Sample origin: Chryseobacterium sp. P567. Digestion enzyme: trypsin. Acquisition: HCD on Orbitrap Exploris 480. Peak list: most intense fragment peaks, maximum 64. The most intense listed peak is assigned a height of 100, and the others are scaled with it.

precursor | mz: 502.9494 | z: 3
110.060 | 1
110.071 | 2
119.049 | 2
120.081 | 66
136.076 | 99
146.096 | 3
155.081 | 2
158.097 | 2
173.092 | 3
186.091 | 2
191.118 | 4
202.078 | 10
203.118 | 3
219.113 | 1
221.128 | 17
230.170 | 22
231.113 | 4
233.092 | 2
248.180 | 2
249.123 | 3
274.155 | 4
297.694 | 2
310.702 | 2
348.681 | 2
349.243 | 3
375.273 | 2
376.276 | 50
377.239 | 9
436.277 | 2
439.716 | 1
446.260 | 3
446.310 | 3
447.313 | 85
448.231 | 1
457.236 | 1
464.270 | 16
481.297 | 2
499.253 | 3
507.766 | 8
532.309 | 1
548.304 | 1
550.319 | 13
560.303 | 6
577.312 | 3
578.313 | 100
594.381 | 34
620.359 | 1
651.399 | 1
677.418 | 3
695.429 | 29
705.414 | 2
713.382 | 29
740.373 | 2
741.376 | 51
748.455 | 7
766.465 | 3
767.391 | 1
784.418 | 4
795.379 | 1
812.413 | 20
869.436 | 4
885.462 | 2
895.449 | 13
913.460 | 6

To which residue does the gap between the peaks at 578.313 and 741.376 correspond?
Measured gap 163.063 versus residue mass 163.063: a match to tyrosine (Y).

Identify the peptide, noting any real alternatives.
{"[TMT6plex]-FSNYATFAK[TMT6plex]": "99%"}

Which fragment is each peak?
Imm-F (120.081) | Imm-Y (136.076) | AT-H2O internal (155.081) | AT internal (173.092) | FA-CO internal (191.118) | FA internal (219.113) | TF-CO internal (221.128) | tag ion (230.170) | TF-H2O internal (231.113) | TF internal (249.123) | y3^2+ (297.694) | a1 (349.243) | y1 (376.276) | b1 (377.239) | a2 (436.277) | b2-H2O (446.260) | y2 (447.313) | b2 (464.270) | a3 (550.319) | b3-H2O (560.303) | b3 (578.313) | y3 (594.381) | y4-H2O (677.418) | y4 (695.429) | a4 (713.382) | b4 (741.376) | y5-H2O (748.455) | y5 (766.465) | a5 (784.418) | b5 (812.413) | a6 (885.462) | b6-H2O (895.449) | b6 (913.460)

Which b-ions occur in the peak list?
b1, b2, b3, b4, b5 and b6.

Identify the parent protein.
DUF5689 domain-containing protein (EU348_17615, A0A411DR90, Chryseobacterium indologenes), residues 232 to 240.

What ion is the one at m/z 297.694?
m/z 297.694 corresponds to y3^2+, i.e. the last 3 residues (FAK), charge 2+.

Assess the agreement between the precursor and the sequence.
The computed m/z is 502.9501; the error is therefore -1.4 ppm.